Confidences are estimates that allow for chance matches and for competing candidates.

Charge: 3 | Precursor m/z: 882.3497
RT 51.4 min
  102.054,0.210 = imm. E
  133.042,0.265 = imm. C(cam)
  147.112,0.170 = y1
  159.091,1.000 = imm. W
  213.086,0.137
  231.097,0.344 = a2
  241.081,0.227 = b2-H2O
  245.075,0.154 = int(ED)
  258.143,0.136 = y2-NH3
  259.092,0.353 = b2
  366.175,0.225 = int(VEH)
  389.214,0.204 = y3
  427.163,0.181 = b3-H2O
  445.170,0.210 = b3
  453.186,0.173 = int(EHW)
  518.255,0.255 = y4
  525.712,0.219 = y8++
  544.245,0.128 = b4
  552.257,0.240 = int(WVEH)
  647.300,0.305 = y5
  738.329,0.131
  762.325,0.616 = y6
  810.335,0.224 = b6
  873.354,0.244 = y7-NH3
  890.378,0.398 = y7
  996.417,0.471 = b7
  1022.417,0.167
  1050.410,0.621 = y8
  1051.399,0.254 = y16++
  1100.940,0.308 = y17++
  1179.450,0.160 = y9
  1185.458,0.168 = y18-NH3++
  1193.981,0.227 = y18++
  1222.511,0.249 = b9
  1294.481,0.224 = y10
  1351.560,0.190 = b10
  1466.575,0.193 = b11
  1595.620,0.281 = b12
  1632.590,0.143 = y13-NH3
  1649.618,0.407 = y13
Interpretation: (ac)-DTWVEHWPEEDEC(cam)QDEENQK [99%]
Chemical formula: C111H153N29O45S; Precursor mass error: -0.9 ppm; Share of listed intensity explained: 96%; Protein match: Complement C3 (C3, P01024); Protein's organism: Homo sapiens; Residues whose order the peaks leave open: D1-T2, E5-H6, P8-E9, N18-Q19

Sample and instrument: The specimen is from Homo sapiens. The protease used was trypsin. The method of fragmentation was HCD.